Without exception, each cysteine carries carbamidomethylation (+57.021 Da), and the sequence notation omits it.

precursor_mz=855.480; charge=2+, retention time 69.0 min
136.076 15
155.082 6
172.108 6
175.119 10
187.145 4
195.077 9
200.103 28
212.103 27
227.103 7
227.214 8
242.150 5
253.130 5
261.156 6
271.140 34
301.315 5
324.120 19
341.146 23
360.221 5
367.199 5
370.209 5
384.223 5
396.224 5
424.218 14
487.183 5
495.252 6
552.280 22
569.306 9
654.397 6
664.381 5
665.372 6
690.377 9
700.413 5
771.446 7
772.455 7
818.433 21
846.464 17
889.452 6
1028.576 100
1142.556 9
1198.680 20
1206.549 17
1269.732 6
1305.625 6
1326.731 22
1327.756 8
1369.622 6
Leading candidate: QAALGAGLPLGAGATTVNK (confidence 99%)
Monoisotopic mass: 1708.9472 Da | Explained intensity: 61% | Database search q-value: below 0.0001 | Protein: Acetyl-CoA acetyltransferase (Pden_2907, A1B647) | Protein positions: 68-86 | Taxon: Paracoccus denitrificans | Residues the ladder does not order: Q1-A2, P9-L10, G11-A12, G13-T16, N18-K19
Fragment annotation: {"261.156": "y2+", "360.221": "y3+", "690.377": "y7+", "818.433": "y9+", "1028.576": "y11+", "1198.680": "y13+", "1269.732": "y14+", "1326.731": "y15+", "200.103": "b2+", "271.140": "b3+", "384.223": "b4+", "569.306": "b7+", "253.130": "b3-H2O+", "367.199": "b4-NH3+", "424.218": "b5-NH3+", "495.252": "b6-NH3+", "552.280": "b7-NH3+", "664.381": "b8-H2O+", "172.108": "a2+", "846.464": "precursor-H2O++", "242.150": "internal ALG", "396.224": "internal PLGAG"}

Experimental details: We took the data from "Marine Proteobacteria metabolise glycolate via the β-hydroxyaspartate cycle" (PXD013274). Material from Paracoccus denitrificans PD1222 was analysed. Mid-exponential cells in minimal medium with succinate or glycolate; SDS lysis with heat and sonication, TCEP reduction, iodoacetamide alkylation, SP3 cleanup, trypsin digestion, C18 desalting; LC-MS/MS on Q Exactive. Sample conditions: strain: PD1222; material: cells; time: mid-exponential phase; extract: SDS lysate, tryptic peptides (SP3). Enzymatic digestion was performed using trypsin. Spectra from Q Exactive.